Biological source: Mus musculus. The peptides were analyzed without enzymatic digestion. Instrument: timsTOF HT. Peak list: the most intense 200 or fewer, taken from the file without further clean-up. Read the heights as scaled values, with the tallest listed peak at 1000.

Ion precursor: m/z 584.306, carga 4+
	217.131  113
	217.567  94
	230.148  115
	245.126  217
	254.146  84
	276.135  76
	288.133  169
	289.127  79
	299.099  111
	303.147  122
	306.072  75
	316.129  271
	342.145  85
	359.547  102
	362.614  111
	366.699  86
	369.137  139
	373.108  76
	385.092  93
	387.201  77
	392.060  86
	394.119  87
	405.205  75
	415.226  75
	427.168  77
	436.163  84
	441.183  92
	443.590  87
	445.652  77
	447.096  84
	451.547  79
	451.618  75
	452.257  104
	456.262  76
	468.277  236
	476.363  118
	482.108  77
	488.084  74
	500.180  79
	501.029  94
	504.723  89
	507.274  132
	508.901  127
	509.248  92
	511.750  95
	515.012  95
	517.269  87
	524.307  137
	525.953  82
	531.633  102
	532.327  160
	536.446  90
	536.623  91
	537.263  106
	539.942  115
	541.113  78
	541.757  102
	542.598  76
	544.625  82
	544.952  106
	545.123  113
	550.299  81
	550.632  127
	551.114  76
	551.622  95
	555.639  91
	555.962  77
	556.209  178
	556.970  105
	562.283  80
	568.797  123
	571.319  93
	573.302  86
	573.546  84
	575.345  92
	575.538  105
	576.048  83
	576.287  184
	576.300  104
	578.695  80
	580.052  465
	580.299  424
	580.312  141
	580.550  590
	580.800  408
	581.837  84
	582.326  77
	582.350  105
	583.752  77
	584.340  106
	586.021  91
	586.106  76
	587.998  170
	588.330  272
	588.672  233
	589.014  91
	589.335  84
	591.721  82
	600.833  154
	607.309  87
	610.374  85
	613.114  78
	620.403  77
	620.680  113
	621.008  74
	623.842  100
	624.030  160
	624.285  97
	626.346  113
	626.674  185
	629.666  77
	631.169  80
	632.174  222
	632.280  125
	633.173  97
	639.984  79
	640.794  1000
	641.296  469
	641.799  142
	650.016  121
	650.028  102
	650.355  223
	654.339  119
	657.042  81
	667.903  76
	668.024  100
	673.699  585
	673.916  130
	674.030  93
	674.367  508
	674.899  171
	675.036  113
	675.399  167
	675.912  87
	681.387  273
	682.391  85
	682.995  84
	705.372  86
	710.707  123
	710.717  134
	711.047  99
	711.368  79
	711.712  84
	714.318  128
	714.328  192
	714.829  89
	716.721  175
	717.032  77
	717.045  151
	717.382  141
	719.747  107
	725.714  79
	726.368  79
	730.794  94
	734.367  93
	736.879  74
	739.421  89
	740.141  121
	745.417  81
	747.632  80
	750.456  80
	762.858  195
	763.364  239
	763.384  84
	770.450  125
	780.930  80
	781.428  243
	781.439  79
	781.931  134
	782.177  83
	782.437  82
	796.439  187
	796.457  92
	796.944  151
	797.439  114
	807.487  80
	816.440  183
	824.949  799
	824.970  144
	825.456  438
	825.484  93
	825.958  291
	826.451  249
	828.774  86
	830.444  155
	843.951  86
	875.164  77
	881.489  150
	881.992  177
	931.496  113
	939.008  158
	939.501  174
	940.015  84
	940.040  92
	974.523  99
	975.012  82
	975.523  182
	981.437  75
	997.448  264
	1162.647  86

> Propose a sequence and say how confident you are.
{"WEAADLGNEERKQKFLRLM": 0.99}

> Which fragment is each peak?
288.133 → a2
316.129 → b2
468.277 → y7++
532.327 → y4
550.299 → y13+++
550.632 → y13+++ M+1
580.052 → precursor-NH3++++
580.299 → precursor-NH3++++ M+1
580.550 → precursor-NH3++++ M+2
580.800 → precursor-NH3++++ M+3
587.998 → y14+++
588.330 → y14+++ M+1
610.374 → y9++
626.346 → y15+++
650.016 → y16+++
650.355 → y16+++ M+1
673.699 → y17+++
674.030 → y17+++ M+1
674.899 → y10++
675.399 → y10++ M+1
716.721 → y18+++
739.421 → y11++
796.439 → y12++
796.944 → y12++ M+1
797.439 → y12++ M+2
807.487 → y6
816.440 → y13-NH3++
824.949 → y13++
825.456 → y13++ M+1
825.958 → y13++ M+2
881.489 → y14++
881.992 → y14++ M+1
939.008 → y15++
974.523 → y16++